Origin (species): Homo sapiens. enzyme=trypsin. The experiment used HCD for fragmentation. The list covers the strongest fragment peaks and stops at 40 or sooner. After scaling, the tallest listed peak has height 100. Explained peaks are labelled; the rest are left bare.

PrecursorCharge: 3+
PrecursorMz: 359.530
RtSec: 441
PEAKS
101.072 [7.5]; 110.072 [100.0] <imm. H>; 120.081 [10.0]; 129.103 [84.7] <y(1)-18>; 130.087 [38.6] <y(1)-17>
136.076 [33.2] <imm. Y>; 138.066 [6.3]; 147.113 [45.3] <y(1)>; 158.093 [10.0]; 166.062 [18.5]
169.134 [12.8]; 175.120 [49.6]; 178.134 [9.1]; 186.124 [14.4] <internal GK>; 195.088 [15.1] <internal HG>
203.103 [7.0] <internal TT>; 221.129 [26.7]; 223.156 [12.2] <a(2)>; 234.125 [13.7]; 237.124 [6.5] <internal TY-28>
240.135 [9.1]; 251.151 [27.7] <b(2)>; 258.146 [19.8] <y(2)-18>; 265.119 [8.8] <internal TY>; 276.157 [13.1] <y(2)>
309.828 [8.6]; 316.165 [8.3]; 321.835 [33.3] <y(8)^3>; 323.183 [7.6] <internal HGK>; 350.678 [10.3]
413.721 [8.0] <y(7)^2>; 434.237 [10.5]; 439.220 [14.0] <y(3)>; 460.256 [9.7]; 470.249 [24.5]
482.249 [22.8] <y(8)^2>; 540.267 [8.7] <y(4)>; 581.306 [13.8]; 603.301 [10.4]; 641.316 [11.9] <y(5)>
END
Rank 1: LHGKTTYEK
Certainty: confident, 99%
Not ruled out: -
Modified residues: none; Monoisotopic mass: 1075.5662 Da; Intensity explained: 66%; Species: Homo sapiens